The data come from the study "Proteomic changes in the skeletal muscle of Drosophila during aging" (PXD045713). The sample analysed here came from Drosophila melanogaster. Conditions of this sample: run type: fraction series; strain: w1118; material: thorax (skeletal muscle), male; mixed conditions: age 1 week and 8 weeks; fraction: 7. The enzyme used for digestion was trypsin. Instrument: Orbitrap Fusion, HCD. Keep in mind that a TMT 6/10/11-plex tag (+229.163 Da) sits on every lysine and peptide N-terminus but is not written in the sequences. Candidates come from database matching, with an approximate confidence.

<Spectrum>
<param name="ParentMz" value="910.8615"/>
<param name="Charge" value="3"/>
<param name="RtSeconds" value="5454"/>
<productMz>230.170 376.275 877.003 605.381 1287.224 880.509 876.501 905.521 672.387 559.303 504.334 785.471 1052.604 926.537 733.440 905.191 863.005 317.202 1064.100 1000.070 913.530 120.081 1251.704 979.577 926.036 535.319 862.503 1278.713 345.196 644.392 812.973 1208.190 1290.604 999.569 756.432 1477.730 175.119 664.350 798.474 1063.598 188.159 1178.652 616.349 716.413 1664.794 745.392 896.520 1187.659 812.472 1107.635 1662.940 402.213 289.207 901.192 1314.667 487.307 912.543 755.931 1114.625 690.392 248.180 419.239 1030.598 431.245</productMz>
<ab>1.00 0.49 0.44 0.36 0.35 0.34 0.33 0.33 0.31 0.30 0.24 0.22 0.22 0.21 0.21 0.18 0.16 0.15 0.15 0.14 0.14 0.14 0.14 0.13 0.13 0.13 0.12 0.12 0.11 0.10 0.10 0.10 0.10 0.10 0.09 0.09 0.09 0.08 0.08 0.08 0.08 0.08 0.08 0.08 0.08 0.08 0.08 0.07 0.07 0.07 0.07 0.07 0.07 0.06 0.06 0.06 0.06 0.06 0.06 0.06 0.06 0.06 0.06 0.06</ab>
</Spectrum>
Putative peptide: SGGQILQRPLSSGLQVFQTQK
Confidence in the match: 0.99
Chemical formula: C115[13C]8H206N32[15N]2O35
Monoisotopic mass: 2729.5594 Da
Precursor error: +1.2 ppm
Intensity explained: 74%
Backbone bonds with an ion: 15 of 20
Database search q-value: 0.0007
Neutral mass: 2729.563 Da
Order not fixed by the main ion series: P9-G13
Peaks accounted for:
376.275: y1
504.334: y2
605.381: y3
733.440: y4
880.509: y5
979.577: y6
1107.635: y7
317.202: b1
431.245: b3
559.303: b4
672.387: b5
785.471: b6
913.530: b7
535.319: b8^2+
755.931: b13^2+
812.472: b14^2+
876.501: b15^2+
926.036: b16^2+
999.569: b17^2+
1063.598: b18^2+
487.307: y2-17
716.413: y4-17
862.503: y5-18
1052.604: b8-17
289.207: a1
644.392: a5
905.191: precursor-17^3+
120.081: immonium F
230.170: whole tag
756.432: b13^2+ 13C
812.973: b14^2+ 13C
877.003: b15^2+ 13C
905.521: precursor-17^3+ 13C
926.537: b16^2+ 13C
1000.070: b17^2+ 13C
1064.100: b18^2+ 13C